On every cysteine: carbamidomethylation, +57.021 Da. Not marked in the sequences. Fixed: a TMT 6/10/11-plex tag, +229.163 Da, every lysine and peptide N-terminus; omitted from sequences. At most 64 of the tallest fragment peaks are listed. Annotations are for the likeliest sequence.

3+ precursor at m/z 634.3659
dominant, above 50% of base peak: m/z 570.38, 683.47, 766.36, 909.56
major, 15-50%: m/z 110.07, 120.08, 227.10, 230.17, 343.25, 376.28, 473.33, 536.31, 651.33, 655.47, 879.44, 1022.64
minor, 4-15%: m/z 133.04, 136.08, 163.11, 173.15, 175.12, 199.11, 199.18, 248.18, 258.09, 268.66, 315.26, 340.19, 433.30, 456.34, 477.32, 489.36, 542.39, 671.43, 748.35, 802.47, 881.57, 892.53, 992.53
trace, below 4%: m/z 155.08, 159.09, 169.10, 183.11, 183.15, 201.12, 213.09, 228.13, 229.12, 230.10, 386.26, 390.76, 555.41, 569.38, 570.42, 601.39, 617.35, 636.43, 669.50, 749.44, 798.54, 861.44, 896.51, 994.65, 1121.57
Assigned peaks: 376.28 (y1); 536.31 (y2); 268.66 (y2^2); 651.33 (y3); 766.36 (y4); 879.44 (y5); 992.53 (y6); 1121.57 (y7); 343.25 (b1); 456.34 (b2); 570.38 (b3); 683.47 (b4); 909.56 (b6); 1022.64 (b7); 748.35 (y4-H2O); 861.44 (y5-H2O); 892.53 (b6-NH3); 315.26 (a1); 542.39 (a3); 655.47 (a4); 881.57 (a6); 994.65 (a7); 199.11 (internal PE-CO); 201.12 (internal ID-CO); 227.10 (internal PE); 228.13 (internal LN); 229.12 (internal ID); 340.19 (internal LPE); 133.04 (immonium C(cam)); 230.17 (whole tag)
Matches: {"ILNLPELIDDCK": "99%"}
PTMs: only the fixed ones
Explained intensity: 76%
Cleavages seen: 11 of 11
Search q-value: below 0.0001
Taxon: Mus musculus
Observed mass: 1900.076 Da
Stretches of unproven order: none

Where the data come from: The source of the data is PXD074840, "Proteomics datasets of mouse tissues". The analysed material came from Mus musculus. Experimental condition: strain: C57BL/6N; sex: male and female mixed in TMT set. The digestion used trypsin. Run on Orbitrap Exploris 240, fragmented with HCD.